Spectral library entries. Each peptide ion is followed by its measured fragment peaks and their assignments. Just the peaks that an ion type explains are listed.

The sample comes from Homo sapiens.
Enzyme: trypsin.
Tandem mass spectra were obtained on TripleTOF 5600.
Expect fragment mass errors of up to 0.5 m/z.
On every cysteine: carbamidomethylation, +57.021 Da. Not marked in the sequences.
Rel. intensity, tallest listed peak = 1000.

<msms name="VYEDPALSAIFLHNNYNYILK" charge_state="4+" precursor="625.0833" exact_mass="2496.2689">
<mzs>86.1 110.1 120.1 129.1 136.1 147.1 235.1 260.2 263.1 507.2 586.3 589.8 604.3 675.3 813.4 855.5 927.5 1041.6 1178.6</mzs>
<intensities>1000 190 286 187 757 164 304 237 314 391 170 405 217 471 194 488 281 403 328</intensities>
<ann>"imm(L/I)" "imm(H)" "imm(F)" "y1-H2O" "imm(Y)" "y1" "a2" "y2" "b2" "b4" "b5-H2O" "y9(2+)" "b5" "b6" "y6" "y14(2+)" "y7" "y8" "y9"</ann>
</msms>
Confidence: 0.99

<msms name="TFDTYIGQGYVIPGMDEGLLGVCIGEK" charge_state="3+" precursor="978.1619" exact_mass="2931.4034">
<mzs>86.1 120.1 147.1 221.1 333.2 346.1 364.2 446.3 465.2 606.3 705.4 723.4 741.4 762.4 787.9 813.4 875.5 988.6 1045.6 1128.5 1146.5 1227.6 1245.6 1289.7 1358.7</mzs>
<intensities>205 165 234 258 439 117 145 181 117 332 338 248 245 1000 687 165 691 220 192 172 118 201 275 282 125</intensities>
<ann>"imm(L/I)" "imm(F)" "y1" "a2" "y3" "b3-H2O" "b3" "y4" "b4" "y5" "y6" "b6-H2O" "b6" "y7" "y15(2+)" "b15-H2O(2+)" "y8" "y9" "y10" "b10-H2O" "b10" "b11-H2O" "b11" "y12" "b12"</ann>
</msms>
Confidence: 0.99